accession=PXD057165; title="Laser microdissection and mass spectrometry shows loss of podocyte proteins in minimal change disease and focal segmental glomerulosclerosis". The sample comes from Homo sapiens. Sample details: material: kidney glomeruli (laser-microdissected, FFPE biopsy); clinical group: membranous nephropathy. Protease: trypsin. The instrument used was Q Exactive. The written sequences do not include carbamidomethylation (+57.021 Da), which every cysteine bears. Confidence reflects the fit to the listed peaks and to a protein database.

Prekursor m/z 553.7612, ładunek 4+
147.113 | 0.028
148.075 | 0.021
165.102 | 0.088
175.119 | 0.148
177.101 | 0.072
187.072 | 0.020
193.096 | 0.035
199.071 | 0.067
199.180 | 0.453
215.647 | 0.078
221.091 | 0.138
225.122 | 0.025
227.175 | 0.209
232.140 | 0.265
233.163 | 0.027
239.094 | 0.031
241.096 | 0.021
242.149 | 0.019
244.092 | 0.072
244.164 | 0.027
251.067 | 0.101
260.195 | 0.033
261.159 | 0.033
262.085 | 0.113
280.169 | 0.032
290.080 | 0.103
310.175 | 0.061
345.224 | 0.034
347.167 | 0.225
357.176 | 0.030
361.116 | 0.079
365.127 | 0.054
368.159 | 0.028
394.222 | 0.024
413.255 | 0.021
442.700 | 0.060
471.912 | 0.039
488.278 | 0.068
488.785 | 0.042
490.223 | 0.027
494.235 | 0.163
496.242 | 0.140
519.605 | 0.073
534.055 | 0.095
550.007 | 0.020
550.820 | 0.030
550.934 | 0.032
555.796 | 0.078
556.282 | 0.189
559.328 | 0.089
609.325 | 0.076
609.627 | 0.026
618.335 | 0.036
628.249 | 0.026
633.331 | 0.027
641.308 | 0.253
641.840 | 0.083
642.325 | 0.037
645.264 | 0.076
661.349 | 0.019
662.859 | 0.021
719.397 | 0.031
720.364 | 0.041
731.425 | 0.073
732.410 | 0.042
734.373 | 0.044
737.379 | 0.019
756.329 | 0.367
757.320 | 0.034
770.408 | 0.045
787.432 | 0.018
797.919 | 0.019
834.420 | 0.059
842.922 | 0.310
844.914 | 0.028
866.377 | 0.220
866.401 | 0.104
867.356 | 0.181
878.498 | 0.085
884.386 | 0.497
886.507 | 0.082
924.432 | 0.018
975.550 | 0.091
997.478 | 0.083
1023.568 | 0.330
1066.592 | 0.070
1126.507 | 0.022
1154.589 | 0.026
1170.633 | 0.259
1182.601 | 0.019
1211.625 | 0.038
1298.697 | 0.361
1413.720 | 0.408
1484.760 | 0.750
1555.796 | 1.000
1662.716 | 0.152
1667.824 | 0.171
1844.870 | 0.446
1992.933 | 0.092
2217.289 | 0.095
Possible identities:
  YGFCEAADQFHVLDEVRR (very strong, 99%)
Modifications: only the fixed ones | Monoisotopic mass: 2211.0167 Da | Mass error: -0.5 ppm | Explained intensity: 47% | Cleavages seen: 14 of 17 | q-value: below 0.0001 | Source protein: Complement component C8 gamma chain (C8G, P07360) | Protein positions: 185-202 | Measured neutral mass: 2211.016 Da
Assignments: 1555.796 (y13+); 1484.760 (y12+); 1844.870 (y15+); 1413.720 (y11+); 1298.697 (y10+); 1023.568 (y8+); 842.922 (y14++); 1170.633 (y9+); 1667.824 (y14-NH3+); 175.119 (y1+); 221.091 (b2+); 262.085 (int. CE-CO); 290.080 (int. CE); 559.328 (y4+); 886.507 (y7+); 361.116 (int. CEA); 215.647 (y3++); 244.092 (int. DQ); 365.127 (int. GFC); 770.408 (y6-NH3+); 734.373 (y12-NH3++); 471.912 (y11+++); 193.096 (a2+); 280.169 (y4++); 368.159 (b3+); 394.222 (y6++); 413.255 (y3-NH3+); 187.072 (int. AD); 787.432 (y6+)